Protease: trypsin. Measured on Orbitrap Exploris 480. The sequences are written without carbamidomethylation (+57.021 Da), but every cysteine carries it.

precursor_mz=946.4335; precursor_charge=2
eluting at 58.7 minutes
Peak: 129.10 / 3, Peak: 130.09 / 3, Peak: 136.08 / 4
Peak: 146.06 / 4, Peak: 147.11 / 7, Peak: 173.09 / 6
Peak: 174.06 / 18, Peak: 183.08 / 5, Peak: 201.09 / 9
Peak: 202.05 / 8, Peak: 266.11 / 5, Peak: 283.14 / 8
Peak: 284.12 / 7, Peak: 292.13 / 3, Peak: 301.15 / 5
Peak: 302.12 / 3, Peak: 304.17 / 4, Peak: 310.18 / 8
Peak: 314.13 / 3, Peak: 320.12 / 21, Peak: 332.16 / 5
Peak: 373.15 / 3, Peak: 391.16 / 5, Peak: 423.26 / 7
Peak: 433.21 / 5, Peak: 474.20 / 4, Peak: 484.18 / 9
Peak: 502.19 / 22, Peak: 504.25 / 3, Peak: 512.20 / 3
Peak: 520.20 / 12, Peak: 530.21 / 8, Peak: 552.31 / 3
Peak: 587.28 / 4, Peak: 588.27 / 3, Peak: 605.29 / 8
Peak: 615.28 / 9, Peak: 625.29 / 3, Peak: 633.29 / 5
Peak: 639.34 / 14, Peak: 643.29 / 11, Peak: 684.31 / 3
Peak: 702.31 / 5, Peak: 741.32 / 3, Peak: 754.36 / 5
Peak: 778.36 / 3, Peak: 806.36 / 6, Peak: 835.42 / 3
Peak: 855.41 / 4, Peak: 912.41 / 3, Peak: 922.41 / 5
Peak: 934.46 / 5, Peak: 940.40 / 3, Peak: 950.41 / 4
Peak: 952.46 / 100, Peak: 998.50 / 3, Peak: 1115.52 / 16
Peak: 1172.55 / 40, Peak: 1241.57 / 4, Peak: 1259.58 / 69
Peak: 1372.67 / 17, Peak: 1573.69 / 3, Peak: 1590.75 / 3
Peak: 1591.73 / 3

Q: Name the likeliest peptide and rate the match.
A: EATW[Dioxidation]LSGYPTDSELYK
Reliability: strong, 90%

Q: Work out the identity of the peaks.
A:
m/z 147.11: y1
m/z 310.18: y2
m/z 423.26: y3
m/z 552.31: y4
m/z 639.34: y5
m/z 754.36: y6
m/z 855.41: y7
m/z 952.46: y8
m/z 1115.52: y9
m/z 1172.55: y10
m/z 1259.58: y11
m/z 1372.67: y12
m/z 1590.75: y13
m/z 201.09: b2
m/z 520.20: b4
m/z 633.29: b5
m/z 940.40: b8
m/z 129.10: y1-H2O
m/z 130.09: y1-NH3
m/z 934.46: y8-H2O
m/z 1241.57: y11-H2O
m/z 183.08: b2-H2O
m/z 284.12: b3-H2O
m/z 502.19: b4-H2O
m/z 615.28: b5-H2O
m/z 702.31: b6-H2O
m/z 173.09: a2
m/z 605.29: a5
m/z 912.41: a8
m/z 292.13: int(TW[Dioxidation]-CO)
m/z 304.17: int(W[Dioxidation]L-CO)
m/z 320.12: int(TW[Dioxidation])
m/z 332.16: int(W[Dioxidation]L)
m/z 373.15: int(ATW[Dioxidation]-H2O)
m/z 391.16: int(ATW[Dioxidation])
m/z 433.21: int(TW[Dioxidation]L)
m/z 504.25: int(ATW[Dioxidation]L)
m/z 530.21: int(PTDSE)
m/z 643.29: int(PTDSEL)
m/z 136.08: Y immonium

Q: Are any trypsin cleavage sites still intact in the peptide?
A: There are none.

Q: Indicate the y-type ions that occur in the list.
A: y1, y2, y3, y4, y5, y6, y7, y8, y9, y10, y11, y12 and y13.

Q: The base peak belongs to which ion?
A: m/z 952.46 = y8; the last 8 residues (PTDSELYK), charge 1+.